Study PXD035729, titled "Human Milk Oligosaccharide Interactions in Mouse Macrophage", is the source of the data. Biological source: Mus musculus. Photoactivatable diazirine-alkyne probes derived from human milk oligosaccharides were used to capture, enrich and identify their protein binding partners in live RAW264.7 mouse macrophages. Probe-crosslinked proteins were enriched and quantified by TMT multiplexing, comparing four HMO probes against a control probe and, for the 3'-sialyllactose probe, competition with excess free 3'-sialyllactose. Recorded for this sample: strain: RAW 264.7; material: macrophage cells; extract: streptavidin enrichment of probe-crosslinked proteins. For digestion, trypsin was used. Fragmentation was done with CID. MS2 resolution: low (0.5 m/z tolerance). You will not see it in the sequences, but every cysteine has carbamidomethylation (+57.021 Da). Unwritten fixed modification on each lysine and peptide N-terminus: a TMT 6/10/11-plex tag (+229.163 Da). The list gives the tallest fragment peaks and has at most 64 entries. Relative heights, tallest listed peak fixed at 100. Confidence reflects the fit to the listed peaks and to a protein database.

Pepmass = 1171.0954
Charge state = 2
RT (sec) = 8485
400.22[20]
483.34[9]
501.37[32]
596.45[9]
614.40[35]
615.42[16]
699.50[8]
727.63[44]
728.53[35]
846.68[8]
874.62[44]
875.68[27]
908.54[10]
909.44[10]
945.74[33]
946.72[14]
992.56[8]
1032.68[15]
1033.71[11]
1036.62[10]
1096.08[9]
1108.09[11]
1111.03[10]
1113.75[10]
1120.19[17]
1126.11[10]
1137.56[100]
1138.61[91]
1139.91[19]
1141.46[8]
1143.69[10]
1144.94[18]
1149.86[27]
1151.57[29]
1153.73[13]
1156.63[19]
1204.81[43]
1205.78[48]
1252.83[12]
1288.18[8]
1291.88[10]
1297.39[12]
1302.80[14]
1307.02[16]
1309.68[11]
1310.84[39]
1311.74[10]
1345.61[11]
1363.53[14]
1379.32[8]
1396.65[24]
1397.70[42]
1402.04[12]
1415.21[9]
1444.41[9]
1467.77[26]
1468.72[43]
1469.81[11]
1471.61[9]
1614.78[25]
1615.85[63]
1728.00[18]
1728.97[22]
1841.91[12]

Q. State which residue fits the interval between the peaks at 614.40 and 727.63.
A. With a residue mass of 113.08, leucine or isoleucine (L/I) matches the gap of 113.23.

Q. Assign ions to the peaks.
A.
y8 908.54
y10 1036.62
y11 1137.56
y12 1252.83
y13 1309.68
y14 1396.65
y15 1467.77
y16 1614.78
y17 1728.00
b3 501.37
b4 614.40
b5 727.63
b6 874.62
b7 945.74
b8 1032.68
b10 1204.81
b3-H2O 483.34
b4-H2O 596.45
a5 699.50
a6 846.68
b2 or y4-H2O 400.22
b4 isotope 615.42
b6 isotope 875.68
b7 isotope 946.72
b8 isotope 1033.71
y17 isotope 1728.97

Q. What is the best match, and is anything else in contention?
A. GLTLLFASGDTGAGCWSVSGR
Estimated probability: 0.99

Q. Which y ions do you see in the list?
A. y8, y10, y11, y12, y13, y14, y15, y16 and y17.

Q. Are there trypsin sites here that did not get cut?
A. The peptide contains none.

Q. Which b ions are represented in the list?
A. b3, b4, b5, b6, b7, b8 and b10.

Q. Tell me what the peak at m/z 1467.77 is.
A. Peak m/z 1467.77 -> y15: the last 15 residues (ASGDTGAGCWSVSGR), charge 1+.